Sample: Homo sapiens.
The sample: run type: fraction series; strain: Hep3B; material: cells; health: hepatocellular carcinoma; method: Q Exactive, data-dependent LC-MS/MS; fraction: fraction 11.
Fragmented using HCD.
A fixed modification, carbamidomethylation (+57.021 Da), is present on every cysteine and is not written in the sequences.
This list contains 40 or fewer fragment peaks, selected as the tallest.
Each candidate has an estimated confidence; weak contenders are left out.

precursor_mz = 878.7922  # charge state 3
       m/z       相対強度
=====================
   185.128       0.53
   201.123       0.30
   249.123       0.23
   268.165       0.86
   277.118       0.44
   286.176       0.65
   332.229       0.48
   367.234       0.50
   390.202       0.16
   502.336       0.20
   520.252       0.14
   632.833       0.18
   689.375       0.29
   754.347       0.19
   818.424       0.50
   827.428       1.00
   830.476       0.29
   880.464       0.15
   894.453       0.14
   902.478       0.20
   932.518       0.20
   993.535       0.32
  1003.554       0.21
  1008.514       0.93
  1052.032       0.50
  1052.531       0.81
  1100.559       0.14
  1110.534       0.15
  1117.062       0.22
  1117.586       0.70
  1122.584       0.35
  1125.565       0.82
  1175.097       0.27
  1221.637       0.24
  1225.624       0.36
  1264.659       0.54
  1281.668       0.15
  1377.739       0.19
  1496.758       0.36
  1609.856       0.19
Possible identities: {"AITVFSPDGHLFQVEYAQEAVKKG": "high"}
Calculated monoisotopic mass: 2633.3490 Da; Precursor mass error: +2.2 ppm; Share of listed intensity explained: 63%; Backbone bonds with an ion: 14 of 23; Observed mass: 2633.355 Da
Annotated peaks: b2 at 185.128; internal TV at 201.123; b3-H2O at 268.165; b3 at 286.176; y3 at 332.229; b4-H2O at 367.234; y5 at 502.336; internal PDGHL at 520.252; y8 at 830.476; y16^2 at 902.478; y9 at 993.535; y18^2 at 1008.514; y19^2 at 1052.032; y19^2 isotope at 1052.531; y20-NH3^2 at 1117.062; y10 at 1122.584; y20^2 at 1125.565; y21^2 at 1175.097; y11 at 1221.637; y22^2 at 1225.624; y13 at 1496.758; y14 at 1609.856